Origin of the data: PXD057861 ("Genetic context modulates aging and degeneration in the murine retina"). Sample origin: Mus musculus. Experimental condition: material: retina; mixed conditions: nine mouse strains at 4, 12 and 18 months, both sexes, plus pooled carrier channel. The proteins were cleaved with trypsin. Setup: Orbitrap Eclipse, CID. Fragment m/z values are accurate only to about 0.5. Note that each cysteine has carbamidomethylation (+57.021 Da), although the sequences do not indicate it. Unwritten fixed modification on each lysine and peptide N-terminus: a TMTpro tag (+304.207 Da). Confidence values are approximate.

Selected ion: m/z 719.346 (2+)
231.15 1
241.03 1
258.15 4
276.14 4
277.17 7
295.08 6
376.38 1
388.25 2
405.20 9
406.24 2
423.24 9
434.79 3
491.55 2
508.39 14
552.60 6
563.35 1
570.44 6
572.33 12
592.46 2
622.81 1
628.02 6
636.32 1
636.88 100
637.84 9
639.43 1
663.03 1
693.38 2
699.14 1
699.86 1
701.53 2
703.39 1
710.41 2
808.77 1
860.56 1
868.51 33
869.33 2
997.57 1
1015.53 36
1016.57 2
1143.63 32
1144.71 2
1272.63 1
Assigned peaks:
- y2, 295.08
- y3, 423.24
- y4, 570.44
- b3, 592.46
- b5, 868.51
- b6, 1015.53
- b7, 1143.63
- y2-H2O, 277.17
- y3-H2O, 405.20
- b5 isotope, 869.33
- b6 isotope, 1016.57
- b7 isotope, 1144.71
Plausible peptides: {"ADTEFFQEF": "confident, 99%"}
PTMs: only the fixed ones | Elemental formula: C61[13C]7H93N11[15N]2O21 | Calculated mass: 1436.6785 Da | Share of listed intensity explained: 44% | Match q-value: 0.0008 | From protein: Rhodopsin kinase GRK1 (Grk1, Q9WVL4) | Precursor neutral mass: 1436.677 Da | Cleavage: one end was not made by the enzyme